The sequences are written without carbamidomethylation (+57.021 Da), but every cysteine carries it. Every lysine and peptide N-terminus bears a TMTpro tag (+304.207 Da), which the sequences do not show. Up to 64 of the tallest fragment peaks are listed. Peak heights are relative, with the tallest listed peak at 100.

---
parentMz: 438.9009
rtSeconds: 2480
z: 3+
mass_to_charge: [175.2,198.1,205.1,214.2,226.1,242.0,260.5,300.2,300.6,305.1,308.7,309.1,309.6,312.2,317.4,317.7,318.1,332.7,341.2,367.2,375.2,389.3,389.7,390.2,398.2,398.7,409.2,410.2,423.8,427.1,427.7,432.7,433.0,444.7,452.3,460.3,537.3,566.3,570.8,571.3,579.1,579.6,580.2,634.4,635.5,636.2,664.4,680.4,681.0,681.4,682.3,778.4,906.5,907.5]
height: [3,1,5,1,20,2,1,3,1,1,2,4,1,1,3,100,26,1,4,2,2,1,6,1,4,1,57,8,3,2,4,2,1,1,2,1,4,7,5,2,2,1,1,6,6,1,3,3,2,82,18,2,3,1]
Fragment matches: y_1 +R (175.2); y_3 +PH (409.2); y_3++ (205.1); y_4 +Q (537.3); y_5 +P (634.4); y_5++ (317.7); b_1 +F (452.3); b_2 +N (566.3); b_3 +D (681.4); b_4 +P (778.4); b_4++ (389.7); b_5 +Q (906.5); b_7++ +PH (570.8); b_3-NH3 (664.4); y_3 M+1 (410.2); b_3 M+1 (682.3); b_5 M+1 (907.5)
Call: FNDPQPHR (confidence 0.99)
Mods: only the fixed ones
Formula: C52[13C]7H88N16[15N]2O16
Calculated monoisotopic mass: 1313.6801 Da
Taxon: Streptomyces formicae
Observed mass: 1313.681 Da
Order not fixed by the main ion series: P6-H7

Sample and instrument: organism=Streptomyces formicae. Sample conditions: material: whole-cell biomass; medium: SFM agar; time: 5 days growth. Digestion enzyme: trypsin. Fragment spectra were generated by CID and measured on Orbitrap Eclipse. Fragment tolerance: 0.5 m/z.